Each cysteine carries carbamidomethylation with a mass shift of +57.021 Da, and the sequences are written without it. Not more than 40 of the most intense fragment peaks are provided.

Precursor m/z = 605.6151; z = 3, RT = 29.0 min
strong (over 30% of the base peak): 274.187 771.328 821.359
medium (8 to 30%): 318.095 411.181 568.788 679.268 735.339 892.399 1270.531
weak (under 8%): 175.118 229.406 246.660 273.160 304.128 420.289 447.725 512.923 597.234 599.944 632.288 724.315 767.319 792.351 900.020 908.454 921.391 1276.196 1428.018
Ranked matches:
1. YDREDLESFDRN(+0.98)VR	0.90
Elemental formula: C76H115N23O29 | Precursor error: +0.2 ppm | Cleavages seen: 6 of 13 | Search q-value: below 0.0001 | Taxon: Ferrimicrobium acidiphilum
Labelled peaks: b12^2 771.328, y2 274.187, b5 679.268, y9^2 568.788, b10 1270.531, precursor-NH3^3 599.944, y7^2 447.725, y4^2 273.160, b6 792.351, y1 175.118, b7 921.391

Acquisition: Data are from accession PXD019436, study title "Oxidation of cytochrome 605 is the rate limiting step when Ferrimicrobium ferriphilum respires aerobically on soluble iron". Sample: Ferrimicrobium acidiphilum DSM 19497. Sample conditions: strain: DSM 19497; material: cells. Protease for the digest: trypsin. The peptide ions were fragmented by HCD; the mass spectrometer was Orbitrap Fusion.